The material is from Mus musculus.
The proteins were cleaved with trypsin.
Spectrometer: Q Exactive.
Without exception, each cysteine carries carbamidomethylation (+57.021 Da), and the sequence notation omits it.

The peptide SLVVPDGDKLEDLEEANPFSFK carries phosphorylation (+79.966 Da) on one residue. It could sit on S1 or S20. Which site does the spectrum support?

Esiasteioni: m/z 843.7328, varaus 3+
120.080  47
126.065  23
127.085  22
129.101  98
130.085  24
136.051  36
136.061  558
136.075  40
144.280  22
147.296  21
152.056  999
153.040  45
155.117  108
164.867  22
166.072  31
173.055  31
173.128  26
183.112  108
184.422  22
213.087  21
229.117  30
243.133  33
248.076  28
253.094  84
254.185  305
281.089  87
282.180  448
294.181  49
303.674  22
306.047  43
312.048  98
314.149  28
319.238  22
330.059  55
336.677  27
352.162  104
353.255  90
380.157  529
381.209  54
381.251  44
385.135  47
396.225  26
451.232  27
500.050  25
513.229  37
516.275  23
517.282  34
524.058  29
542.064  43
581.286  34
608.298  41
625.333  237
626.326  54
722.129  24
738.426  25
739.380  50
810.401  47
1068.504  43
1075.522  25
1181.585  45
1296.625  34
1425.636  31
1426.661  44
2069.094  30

With the modification on S1 there is a fit to b(2) at 281.089, b(3) at 380.157 and y(5) at 625.333; with it on S20 there is not. The modified residue is S1: S(ph)LVVPDGDKLEDLEEANPFSFK.

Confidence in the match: secure
Fragment assignments:
m/z 294.181: y(2)
m/z 381.209: y(3)
m/z 625.333: y(5)
m/z 739.380: y(6)
m/z 810.401: y(7)
m/z 1068.504: y(9)
m/z 1181.585: y(10)
m/z 1296.625: y(11)
m/z 1425.636: y(12)
m/z 1075.522: y(19) 2+
m/z 281.089: b(2)
m/z 380.157: b(3)
m/z 129.101: y(1)-H2O
m/z 130.085: y(1)-NH3
m/z 608.298: y(5)-NH3
m/z 183.112: b(2)-H3PO4
m/z 282.180: b(3)-H3PO4
m/z 381.251: b(4)-H3PO4
m/z 253.094: a(2)
m/z 352.162: a(3)
m/z 385.135: PDGD internal
m/z 513.229: PDGDK internal
m/z 120.080: immonium F